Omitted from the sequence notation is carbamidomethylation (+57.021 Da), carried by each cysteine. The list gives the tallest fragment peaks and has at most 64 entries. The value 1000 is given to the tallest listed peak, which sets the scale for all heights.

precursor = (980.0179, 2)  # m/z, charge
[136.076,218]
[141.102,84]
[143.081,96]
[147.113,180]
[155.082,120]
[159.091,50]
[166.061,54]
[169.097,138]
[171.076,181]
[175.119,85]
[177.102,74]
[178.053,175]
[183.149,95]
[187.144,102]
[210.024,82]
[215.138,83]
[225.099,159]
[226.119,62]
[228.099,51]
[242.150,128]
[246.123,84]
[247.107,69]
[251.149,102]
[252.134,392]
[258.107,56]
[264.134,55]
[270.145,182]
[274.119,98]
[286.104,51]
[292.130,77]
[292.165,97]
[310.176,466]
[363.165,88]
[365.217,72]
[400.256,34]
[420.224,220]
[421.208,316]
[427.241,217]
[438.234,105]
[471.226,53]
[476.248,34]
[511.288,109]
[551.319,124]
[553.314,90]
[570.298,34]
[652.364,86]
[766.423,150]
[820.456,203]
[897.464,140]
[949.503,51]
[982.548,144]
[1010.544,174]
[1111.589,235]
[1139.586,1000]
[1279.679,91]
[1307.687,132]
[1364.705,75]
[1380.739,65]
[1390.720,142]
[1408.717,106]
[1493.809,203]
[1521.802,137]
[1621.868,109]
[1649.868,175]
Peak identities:
- b10, 1139.586
- y2, 310.176
- int. PAT-18, 252.134
- y3-17, 421.208
- a10, 1111.589
- y3-18, 420.224
- immonium Y, 136.076
- b4, 427.241
- y7, 820.456
- a14, 1493.809
- int. PAT, 270.145
- y1, 147.113
- b15, 1649.868
- b9, 1010.544
- b7, 766.423
- a9, 982.548
- b13-18, 1390.720
- b8, 897.464
- int. PA, 169.097
- b14, 1521.802
- b12, 1307.687
- int. LQ, 242.150
- y4, 551.319
- a15, 1621.868
- int. PATLQ, 511.288
- b13, 1408.717
- y3, 438.234
- int. TL-28, 187.144
- y2-18, 292.165
- a12, 1279.679
- y5, 652.364
- int. PA-28, 141.102
- int. TL, 215.138
- int. QY, 292.130
- a13, 1380.739
- int. QY-28, 264.134
- int. PLEM, 471.226
- y8, 949.503
- b10(2+), 570.298
Putative peptide: VNGRPLEMIEPATLQYK - 99%
Mods: none | Error: -4.2 ppm | Matched intensity: 76% | Observed mass: 1958.021 Da | Residues the ladder does not order: V1-R4, P5-E7, P11-A12

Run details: In terms of species, the sample is from Xenopus laevis. The study isolates L-bodies, RNA-protein condensates involved in RNA localization in Xenopus oocytes, and characterizes their proteome. Cross-linked stage II oocyte lysate was separated by size-exclusion chromatography, and void-volume fraction pools were immunoprecipitated with antibodies against an hnRNP protein or Staufen, or with control IgG, for LC-MS/MS. The sample: material: oocyte lysate, cross-linked, size-exclusion void-volume fractions; time: stage II oocyte; treatment: control IgG immunoprecipitation. The protease used was trypsin. The measurements were made on Q Exactive.